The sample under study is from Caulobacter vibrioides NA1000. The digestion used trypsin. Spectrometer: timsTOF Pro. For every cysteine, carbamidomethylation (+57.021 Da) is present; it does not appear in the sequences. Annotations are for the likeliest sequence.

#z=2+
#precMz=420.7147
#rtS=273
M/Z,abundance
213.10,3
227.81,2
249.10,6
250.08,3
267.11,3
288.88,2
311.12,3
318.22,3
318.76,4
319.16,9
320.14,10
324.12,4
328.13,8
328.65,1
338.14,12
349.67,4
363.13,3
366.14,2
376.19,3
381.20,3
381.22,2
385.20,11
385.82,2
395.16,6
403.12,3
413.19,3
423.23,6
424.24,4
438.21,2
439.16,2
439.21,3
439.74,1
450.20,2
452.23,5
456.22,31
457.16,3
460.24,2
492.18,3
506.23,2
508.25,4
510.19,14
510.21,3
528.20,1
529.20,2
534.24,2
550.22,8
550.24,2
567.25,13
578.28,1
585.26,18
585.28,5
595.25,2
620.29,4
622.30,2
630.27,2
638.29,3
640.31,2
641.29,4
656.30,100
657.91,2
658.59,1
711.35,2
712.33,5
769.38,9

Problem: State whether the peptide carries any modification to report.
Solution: No.

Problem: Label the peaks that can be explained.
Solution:
  319.16 y3 +GDK
  456.22 y4 +H
  585.26 y5 +E
  656.30 y6 +A
  328.65 y6++
  769.38 y7 +L
  385.20 y7++
  438.21 y4-H2O
  567.25 y5-H2O
  638.29 y6-H2O
  320.14 y6-NH3++
  376.19 y7-H2O++
  338.14 int AEH
  395.16 int AEHG
  439.16 int EHGD

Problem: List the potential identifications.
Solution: ALAEHGDK 0.99

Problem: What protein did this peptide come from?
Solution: Chaperone protein DnaK (dnaK, P20442), residues 544 to 551.